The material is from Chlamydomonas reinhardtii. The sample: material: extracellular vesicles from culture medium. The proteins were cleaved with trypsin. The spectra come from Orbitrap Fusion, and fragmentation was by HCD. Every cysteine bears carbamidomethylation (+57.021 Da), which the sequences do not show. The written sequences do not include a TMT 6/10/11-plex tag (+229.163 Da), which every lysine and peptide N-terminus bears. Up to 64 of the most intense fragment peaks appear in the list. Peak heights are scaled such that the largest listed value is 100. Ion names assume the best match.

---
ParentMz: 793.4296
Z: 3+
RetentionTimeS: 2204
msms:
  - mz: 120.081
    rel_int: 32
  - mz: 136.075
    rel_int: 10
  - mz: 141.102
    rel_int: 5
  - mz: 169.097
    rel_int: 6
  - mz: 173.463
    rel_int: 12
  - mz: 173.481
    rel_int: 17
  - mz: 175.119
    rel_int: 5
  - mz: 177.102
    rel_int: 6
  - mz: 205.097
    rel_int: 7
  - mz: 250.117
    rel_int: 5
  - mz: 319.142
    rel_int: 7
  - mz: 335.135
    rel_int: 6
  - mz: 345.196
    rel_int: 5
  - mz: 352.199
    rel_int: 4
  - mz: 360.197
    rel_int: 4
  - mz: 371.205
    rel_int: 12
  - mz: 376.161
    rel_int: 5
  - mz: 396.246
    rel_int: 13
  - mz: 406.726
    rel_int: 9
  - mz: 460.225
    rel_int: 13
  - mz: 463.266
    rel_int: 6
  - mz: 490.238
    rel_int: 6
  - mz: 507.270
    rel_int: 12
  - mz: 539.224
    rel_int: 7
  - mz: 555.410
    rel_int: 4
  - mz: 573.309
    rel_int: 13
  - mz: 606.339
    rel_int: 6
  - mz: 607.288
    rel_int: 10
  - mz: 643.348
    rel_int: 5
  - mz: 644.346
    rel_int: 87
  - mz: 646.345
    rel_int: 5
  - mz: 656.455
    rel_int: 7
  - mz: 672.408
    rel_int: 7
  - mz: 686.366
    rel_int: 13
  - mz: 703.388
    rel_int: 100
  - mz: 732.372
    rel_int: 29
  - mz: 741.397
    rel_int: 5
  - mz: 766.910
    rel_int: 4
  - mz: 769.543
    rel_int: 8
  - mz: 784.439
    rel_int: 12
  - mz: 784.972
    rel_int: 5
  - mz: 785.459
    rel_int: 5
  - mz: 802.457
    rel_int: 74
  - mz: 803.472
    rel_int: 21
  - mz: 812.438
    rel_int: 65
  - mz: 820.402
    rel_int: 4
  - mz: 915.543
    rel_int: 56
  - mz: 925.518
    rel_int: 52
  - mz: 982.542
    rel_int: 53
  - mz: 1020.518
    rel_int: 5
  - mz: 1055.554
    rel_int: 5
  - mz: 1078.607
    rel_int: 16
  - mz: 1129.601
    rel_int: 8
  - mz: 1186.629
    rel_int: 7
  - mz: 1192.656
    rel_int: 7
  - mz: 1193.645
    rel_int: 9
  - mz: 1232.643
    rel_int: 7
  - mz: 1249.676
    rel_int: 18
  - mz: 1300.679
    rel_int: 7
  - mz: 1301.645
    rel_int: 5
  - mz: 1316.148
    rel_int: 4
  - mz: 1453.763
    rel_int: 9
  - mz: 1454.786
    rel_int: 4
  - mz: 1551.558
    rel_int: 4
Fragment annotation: 120.081 immonium F | 136.075 immonium Y | 141.102 internal AP-CO | 169.097 internal AP | 175.119 y1 | 177.102 internal GF-CO | 205.097 internal GF | 319.142 internal FGN | 335.135 internal GNY | 345.196 b1 | 352.199 y6++ | 360.197 y3 | 376.161 internal GFGN | 460.225 b2 | 490.238 y4-NH3 | 507.270 y4 | 573.309 b3 | 606.339 y5 | 644.346 b4 | 686.366 y6-NH3 | 703.388 y6 | 741.397 b5 | 784.439 a6 | 802.457 y7 | 812.438 b6 | 915.543 y8 | 925.518 b7 | 982.542 b8 | 1078.607 y9 | 1129.601 b9 | 1186.629 b10 | 1192.656 y10 | 1232.643 y11-NH3 | 1249.676 y11 | 1300.679 b11 | 1453.763 y13
Proposed peptide: DDLAPAIGFGNYIVPVFGQR - near certain
Modifications: only the fixed ones; Chemical formula: C108[13C]4H169N26[15N]O30; Calculated monoisotopic mass: 2377.2633 Da; Precursor error: +1.5 ppm; Matched intensity: 76%; Order taken from the database: G18-Q19